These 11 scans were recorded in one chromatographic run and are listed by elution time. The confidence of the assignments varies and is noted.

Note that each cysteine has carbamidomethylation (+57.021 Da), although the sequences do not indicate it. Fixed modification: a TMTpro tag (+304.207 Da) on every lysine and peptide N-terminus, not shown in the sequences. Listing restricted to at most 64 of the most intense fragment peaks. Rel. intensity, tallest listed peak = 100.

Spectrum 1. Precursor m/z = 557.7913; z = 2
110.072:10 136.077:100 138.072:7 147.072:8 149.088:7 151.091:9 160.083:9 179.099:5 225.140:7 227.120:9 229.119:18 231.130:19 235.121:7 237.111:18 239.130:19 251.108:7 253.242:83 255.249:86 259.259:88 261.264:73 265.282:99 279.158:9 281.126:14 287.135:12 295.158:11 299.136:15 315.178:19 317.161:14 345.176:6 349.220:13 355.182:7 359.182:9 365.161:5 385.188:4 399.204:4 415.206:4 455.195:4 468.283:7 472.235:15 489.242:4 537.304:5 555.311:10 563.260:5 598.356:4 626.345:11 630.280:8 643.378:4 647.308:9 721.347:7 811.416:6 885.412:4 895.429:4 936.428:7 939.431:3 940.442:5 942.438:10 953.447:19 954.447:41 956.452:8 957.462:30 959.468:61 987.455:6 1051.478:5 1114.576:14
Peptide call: YSAQGER (95%)
Mass error: -5.3 ppm
Interpreted peaks:
136.077 → immonium Y
1114.576 → prec
287.135 → y2-NH3
626.345 → b3
555.311 → b2
647.308 → y6
630.280 → y6-NH3
468.283 → b1
811.416 → b5
537.304 → b2-H2O
489.242 → y4
598.356 → a3

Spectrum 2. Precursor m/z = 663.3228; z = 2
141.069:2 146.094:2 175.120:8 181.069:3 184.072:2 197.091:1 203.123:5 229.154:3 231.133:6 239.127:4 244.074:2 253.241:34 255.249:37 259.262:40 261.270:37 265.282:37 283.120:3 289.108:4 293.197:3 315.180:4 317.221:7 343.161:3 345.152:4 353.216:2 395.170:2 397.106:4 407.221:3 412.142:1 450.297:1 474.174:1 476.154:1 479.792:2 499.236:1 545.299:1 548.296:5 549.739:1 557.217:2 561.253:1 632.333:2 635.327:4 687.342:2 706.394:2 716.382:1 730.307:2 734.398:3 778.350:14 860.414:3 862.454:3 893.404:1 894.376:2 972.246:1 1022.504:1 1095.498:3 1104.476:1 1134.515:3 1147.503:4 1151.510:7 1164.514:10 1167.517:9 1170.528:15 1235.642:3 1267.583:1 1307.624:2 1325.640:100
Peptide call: QDSVQCER (90%)
Mass error: -4.2 ppm; Protein's organism: Cricetulus griseus
Interpreted peaks:
1325.640 → prec
778.350 → y6
175.120 → y1
1151.510 → b7
548.296 → b2
635.327 → b3
1134.515 → b7-NH3
862.454 → b5
734.398 → b4
1022.504 → b6
716.382 → b4-H2O

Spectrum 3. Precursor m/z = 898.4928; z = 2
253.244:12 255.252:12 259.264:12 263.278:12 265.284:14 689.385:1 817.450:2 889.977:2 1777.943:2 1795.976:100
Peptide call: QQQQAAEQEK (60%)
Interpreted peaks:
1795.976 → prec
889.977 → prec-NH3++
817.450 → b4
689.385 → b3

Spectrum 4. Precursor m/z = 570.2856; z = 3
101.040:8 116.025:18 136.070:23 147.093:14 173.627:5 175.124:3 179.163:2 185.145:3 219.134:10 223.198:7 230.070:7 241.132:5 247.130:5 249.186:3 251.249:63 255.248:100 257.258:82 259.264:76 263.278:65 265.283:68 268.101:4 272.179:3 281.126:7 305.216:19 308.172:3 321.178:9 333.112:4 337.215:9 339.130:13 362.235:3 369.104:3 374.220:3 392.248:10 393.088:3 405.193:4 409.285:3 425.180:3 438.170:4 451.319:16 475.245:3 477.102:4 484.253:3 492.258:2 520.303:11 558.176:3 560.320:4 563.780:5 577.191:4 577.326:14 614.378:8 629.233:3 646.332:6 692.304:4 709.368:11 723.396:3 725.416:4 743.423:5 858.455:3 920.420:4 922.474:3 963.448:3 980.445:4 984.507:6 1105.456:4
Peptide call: SQGCNDEYK (90%)
Mass error: -2.0 ppm
Interpreted peaks:
305.216 → whole tag
451.319 → y1
577.326 → b3
520.303 → b2
392.248 → b1
614.378 → y2
743.423 → y3
725.416 → y3-H2O
858.455 → y4

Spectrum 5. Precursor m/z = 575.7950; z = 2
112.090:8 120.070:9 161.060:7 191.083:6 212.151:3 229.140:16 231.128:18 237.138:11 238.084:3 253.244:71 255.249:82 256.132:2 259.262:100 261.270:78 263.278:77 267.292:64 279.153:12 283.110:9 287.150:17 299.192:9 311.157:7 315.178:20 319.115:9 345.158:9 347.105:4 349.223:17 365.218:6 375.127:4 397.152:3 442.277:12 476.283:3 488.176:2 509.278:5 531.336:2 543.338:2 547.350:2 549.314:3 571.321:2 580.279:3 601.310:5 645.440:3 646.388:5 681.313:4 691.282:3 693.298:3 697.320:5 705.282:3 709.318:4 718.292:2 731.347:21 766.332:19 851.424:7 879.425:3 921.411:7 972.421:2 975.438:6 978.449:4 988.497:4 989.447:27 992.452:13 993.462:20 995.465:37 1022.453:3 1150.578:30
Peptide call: DCEGLPR (90%)
Mass error: -1.6 ppm
Interpreted peaks:
731.347 → y6
766.332 → b4
442.277 → y4
851.424 → a5
709.318 → b3
681.313 → a3
879.425 → b5
580.279 → b2
571.321 → y5

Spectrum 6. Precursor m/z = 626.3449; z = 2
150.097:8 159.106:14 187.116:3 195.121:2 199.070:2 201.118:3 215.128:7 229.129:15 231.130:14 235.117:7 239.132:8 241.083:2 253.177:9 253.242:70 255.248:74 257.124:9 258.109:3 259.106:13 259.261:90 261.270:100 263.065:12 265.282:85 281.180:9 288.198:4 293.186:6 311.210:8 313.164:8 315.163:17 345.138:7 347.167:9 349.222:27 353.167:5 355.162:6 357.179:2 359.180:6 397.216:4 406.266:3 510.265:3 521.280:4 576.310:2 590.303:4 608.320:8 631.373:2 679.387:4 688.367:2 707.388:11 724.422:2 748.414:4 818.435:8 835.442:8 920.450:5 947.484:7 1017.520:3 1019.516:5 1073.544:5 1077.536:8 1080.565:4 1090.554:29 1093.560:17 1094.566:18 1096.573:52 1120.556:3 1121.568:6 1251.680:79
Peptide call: ESSVQELR (90%)
Mass error: -3.1 ppm
Interpreted peaks:
1251.680 → prec
707.388 → b4
835.442 → b5
608.320 → b3
818.435 → y7
288.198 → y2
679.387 → a4
521.280 → b2
590.303 → b3-H2O
406.266 → a1

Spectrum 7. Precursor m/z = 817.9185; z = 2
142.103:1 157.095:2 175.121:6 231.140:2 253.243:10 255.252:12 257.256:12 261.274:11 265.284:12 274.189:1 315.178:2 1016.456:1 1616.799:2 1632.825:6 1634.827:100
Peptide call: NLSGESPEQDVR (90%)
Mass error: -0.5 ppm
Interpreted peaks:
1634.827 → prec
175.121 → y1
274.189 → y2
1016.456 → y9

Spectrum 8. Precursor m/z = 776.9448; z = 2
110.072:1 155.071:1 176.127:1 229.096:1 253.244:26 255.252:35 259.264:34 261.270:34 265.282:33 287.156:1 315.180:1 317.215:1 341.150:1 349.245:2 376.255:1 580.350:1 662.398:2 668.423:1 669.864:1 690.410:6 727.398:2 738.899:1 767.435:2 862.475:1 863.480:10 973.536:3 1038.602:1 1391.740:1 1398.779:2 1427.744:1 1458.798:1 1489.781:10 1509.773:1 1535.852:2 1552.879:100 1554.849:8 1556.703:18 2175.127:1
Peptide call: AGGTVPGEEK (90%)
Mass error: -0.2 ppm; Protein's organism: Cricetulus griseus
Interpreted peaks:
1552.879 → prec
863.480 → y5
690.410 → b5
973.536 → b8
376.255 → b1

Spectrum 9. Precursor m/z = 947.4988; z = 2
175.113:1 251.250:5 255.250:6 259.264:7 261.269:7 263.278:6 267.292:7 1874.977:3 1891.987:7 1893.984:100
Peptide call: TTEASAGEQLPAATSR (60%)
Interpreted peaks:
1893.984 → prec

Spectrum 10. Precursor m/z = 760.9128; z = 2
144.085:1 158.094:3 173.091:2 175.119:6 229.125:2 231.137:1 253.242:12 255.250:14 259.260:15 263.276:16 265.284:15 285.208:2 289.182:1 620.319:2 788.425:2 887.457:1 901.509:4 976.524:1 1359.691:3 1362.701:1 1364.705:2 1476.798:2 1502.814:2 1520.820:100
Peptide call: AEDITAAVEAAR (90%)
Mass error: -3.7 ppm; Protein's organism: Cricetulus griseus
Interpreted peaks:
1520.820 → prec
175.119 → y1
901.509 → y9
158.094 → y1-NH3
620.319 → b3
788.425 → y8
976.524 → b7

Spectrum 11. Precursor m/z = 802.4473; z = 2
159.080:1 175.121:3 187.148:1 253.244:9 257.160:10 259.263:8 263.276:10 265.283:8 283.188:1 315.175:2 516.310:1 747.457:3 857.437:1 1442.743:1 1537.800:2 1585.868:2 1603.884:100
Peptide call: TIEVPEDEIVR (90%)
Mass error: +0.7 ppm
Interpreted peaks:
1603.884 → prec
257.160 → y2-NH3
175.121 → y1
747.457 → b4
516.310 → y4
857.437 → y7

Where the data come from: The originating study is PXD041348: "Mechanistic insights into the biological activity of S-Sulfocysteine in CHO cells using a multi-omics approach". The sample analysed here came from Cricetulus griseus. The sample: run type: fraction series; strain: CHO-K1 GS; material: cells; extract: tryptic peptides, high pH reversed-phase fraction; fraction: fraction 1. Enzyme: trypsin. Instrument of acquisition: timsTOF Pro.